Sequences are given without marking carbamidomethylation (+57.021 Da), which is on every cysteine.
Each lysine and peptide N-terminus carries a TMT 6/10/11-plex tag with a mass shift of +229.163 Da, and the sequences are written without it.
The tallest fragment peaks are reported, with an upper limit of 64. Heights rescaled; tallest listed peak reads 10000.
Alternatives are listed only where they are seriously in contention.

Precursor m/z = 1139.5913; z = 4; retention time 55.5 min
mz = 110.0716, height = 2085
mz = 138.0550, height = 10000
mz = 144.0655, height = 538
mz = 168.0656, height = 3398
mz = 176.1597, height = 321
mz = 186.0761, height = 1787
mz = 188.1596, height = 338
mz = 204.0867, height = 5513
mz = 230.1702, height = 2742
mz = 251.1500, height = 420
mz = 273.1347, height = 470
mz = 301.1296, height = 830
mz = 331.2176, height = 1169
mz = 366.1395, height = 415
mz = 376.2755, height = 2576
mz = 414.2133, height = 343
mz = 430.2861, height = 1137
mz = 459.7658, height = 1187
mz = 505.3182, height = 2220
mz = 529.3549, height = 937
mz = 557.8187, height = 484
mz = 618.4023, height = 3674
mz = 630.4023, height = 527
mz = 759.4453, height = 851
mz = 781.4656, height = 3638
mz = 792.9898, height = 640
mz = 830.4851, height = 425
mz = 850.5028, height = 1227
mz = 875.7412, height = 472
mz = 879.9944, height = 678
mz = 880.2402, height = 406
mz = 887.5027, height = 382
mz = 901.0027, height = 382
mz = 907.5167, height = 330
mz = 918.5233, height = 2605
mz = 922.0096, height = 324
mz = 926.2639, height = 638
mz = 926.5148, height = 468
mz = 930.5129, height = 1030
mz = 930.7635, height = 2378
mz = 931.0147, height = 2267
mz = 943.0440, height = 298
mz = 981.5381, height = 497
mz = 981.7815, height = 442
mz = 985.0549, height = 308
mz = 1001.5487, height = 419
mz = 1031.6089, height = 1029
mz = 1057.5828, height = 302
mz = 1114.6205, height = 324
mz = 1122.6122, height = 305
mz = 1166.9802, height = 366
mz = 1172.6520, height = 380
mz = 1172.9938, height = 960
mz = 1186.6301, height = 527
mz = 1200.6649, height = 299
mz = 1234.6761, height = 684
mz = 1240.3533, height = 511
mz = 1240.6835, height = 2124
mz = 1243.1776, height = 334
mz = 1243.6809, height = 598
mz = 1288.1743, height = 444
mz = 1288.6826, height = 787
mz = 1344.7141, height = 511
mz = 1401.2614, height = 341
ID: TVVTEAGNLLKDNATQEEILHYLEK carrying about 1038 Da of N-glycan of unsettled composition, taking the precursor as the M+1 isotope peak, fairly confident
Measured neutral mass: 4554.336 Da
Annotated peaks:
y1	376.2755
y2	505.3182
y3	618.4023
y4	781.4656
y5	918.5233
y5++	459.7658
y6	1031.6089
b1	331.2176
b2	430.2861
b3	529.3549
b4	630.4023
b5	759.4453
b6	830.4851
b7	887.5027
b8	1001.5487
b9	1114.6205
b11++	792.9898
b12++	850.5028
b13++	907.5167
b14++	943.0440
b18++	1186.6301
b19++	1243.1776
b15-NH3++	985.0549
b19-NH3++	1234.6761
ox HexNAc fragment	138.0550
ox HexNAc fragment	144.0655
ox HexNAc-2H2O	168.0656
ox HexNAc-H2O	186.0761
ox HexNAc	204.0867
ox HexHexNAc	366.1395
Y1++++	930.5129
Y0+++	1172.6520
Y1+++	1240.3533
internal LH	251.1500
internal HY-CO	273.1347
internal HY	301.1296
internal LHY	414.2133
imm(H)	110.0716
whole tag	230.1702
Y1++++ 13C	930.7635
Y1++++ 13C2	931.0147
Y0+++ 13C	1172.9938
Y1+++ 13C	1240.6835
b19++ 13C	1243.6809

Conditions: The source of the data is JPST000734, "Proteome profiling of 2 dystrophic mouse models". Sample organism: Mus musculus. Conditions of this sample: strain: C57BL/6 background; material: tibialis anterior muscle; health: mixed: healthy and Duchenne muscular dystrophy models; multiplexed genotypes: wild type, mdx, mdx52 (3 mice each); fraction: IEF fraction 55. The protease used was trypsin. For these measurements the instrument was Q Exactive and fragmentation was done by HCD.